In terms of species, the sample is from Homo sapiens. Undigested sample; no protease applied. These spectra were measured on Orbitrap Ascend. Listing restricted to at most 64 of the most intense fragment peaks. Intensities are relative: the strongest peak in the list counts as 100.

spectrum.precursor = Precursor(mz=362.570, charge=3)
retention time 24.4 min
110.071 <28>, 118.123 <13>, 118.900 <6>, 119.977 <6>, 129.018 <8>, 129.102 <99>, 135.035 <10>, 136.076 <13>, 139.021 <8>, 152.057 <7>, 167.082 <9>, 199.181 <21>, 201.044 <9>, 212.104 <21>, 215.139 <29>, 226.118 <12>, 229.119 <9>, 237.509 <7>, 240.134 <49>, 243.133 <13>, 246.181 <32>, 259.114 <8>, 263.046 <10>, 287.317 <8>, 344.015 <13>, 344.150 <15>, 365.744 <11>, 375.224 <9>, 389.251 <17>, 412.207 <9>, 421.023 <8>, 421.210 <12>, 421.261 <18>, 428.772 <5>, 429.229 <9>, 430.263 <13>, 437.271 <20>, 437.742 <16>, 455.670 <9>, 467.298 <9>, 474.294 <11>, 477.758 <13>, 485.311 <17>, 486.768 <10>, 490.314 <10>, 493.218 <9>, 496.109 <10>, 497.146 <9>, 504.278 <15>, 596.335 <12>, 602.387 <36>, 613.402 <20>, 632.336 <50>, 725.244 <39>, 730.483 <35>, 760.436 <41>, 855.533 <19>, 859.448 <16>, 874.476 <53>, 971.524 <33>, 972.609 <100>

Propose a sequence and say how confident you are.
ILEKKVEKV
P(correct): 99%

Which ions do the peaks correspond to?
972.609,y8
602.387,y5
730.483,y6
246.181,y2
199.181,a2
421.261,y7-H2O^2+
485.311,EKKV internal
430.263,y7^2+
365.744,y6^2+
474.294,y4
375.224,y3

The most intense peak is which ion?
Assignment for m/z 972.609: y8, i.e. the last 8 residues (LEKKVEKV), charge 1+.